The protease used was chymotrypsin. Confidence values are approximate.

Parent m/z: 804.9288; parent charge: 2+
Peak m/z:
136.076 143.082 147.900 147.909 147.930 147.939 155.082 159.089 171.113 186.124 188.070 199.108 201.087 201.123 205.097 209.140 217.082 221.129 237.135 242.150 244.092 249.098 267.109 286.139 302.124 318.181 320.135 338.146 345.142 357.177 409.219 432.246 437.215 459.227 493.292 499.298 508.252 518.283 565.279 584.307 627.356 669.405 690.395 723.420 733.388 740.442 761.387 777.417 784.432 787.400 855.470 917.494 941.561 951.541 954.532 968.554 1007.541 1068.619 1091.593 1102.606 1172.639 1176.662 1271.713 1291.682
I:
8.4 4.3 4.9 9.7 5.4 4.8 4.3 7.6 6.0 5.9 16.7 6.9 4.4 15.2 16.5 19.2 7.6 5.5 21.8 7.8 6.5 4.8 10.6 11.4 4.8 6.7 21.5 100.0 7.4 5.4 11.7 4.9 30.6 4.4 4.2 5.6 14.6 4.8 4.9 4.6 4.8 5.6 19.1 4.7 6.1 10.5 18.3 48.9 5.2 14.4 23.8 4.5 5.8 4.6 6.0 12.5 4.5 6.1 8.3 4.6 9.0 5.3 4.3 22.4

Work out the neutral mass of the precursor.
Result 1607.843 Da; calc: (m/z − 1.00728) × 2.

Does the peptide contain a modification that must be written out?
Negative.

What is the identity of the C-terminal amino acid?
W, that is, tryptophan.

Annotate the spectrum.
205.097 (y1); 318.181 (y2); 1172.639 (y11); 1271.713 (y12); 201.087 (b2); 338.146 (b3); 437.215 (b4); 508.252 (b5); 565.279 (b6); 1291.682 (b13); 627.356 (y12-H2O++); 320.135 (b3-H2O); 917.494 (b9-H2O); 409.219 (a4); 242.150 (int AGI); 286.139 (int GID); 357.177 (int AGID); 159.089 (imm. W)

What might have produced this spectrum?
1. AEHVAGKKNAGIDIW, 99%

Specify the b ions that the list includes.
b2, b3, b4, b5, b6 and b13.

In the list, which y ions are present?
y1, y2, y11 and y12.